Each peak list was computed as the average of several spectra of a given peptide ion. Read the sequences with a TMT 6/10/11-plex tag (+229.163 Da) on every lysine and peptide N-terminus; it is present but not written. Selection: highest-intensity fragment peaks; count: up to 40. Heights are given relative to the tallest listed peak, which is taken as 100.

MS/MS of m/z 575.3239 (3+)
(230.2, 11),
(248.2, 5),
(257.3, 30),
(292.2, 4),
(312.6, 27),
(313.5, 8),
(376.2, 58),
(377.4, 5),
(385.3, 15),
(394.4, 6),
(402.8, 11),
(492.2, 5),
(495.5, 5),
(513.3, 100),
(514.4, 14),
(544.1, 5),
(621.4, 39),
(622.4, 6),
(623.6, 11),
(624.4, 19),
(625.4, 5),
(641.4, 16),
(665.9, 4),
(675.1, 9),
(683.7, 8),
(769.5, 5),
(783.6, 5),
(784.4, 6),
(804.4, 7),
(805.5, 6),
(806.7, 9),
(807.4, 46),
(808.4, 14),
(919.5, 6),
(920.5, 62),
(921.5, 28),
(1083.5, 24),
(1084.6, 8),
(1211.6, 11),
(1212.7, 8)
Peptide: YVEWLYQHK
Assignment confidence: 0.99
Stretches of unproven order: Y1-V2
Peaks accounted for:
257.3  y2^2
376.2  y1
377.4  y1 M+1
402.8  y4^2
492.2  b2
513.3  y2
514.4  y2 M+1
621.4  b3
622.4  b3 M+1
624.4  y3-17
625.4  y3-17 M+1
641.4  y3
665.9  b8-18^2
675.1  b8^2
804.4  y4
807.4  b4
808.4  b4 M+1
920.5  b5
921.5  b5 M+1
1083.5  b6
1084.6  b6 M+1
1211.6  b7
1212.7  b7 M+1

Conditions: The sample was obtained from Zea mays. The experiment used CID for fragmentation. Fragment tolerance: 0.5 m/z.